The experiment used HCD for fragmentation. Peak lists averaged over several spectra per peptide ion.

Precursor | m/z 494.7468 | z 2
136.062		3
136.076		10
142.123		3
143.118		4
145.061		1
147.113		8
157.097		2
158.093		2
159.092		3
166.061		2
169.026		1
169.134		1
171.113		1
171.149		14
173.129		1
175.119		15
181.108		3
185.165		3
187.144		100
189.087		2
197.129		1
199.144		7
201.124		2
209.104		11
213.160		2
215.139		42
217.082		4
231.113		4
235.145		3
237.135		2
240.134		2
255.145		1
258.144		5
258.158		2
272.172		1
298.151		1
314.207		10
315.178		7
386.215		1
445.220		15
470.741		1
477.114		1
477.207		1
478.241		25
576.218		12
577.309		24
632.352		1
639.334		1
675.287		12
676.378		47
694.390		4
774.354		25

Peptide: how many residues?
It contains 8 residues.

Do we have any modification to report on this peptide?
Yes, the peptide bears phosphorylation on T7.

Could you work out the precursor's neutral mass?
The neutral mass is 987.479 Da, from (m/z − 1.00728) × 2.

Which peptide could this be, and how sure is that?
TIVVYGT[+79.9663]R
Probability correct: 0.99

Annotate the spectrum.
136.08 (Y immonium) | 158.09 (y1-NH3) | 171.15 (int(VV-CO)) | 175.12 (y1) | 185.17 (int(IV-CO)) | 187.14 (a2) | 197.13 (b2-H2O) | 199.14 (int(VV)) | 213.16 (int(IV)) | 215.14 (b2) | 258.16 (y2-H3PO4) | 314.21 (b3) | 315.18 (y3-H3PO4) | 478.24 (y4-H3PO4) | 576.22 (y4) | 577.31 (y5-H3PO4) | 675.29 (y5) | 676.38 (y6-H3PO4) | 774.35 (y6)

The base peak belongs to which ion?
What appears at m/z 187.144 is a2, namely the first 2 residues (TI), charge 1+, minus CO.

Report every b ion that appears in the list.
b2 and b3.

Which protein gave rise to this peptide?
DNA-binding transcriptional dual regulator CRP (crp, P0ACJ8), residues 203 to 210.

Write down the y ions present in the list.
y1, y4, y5 and y6.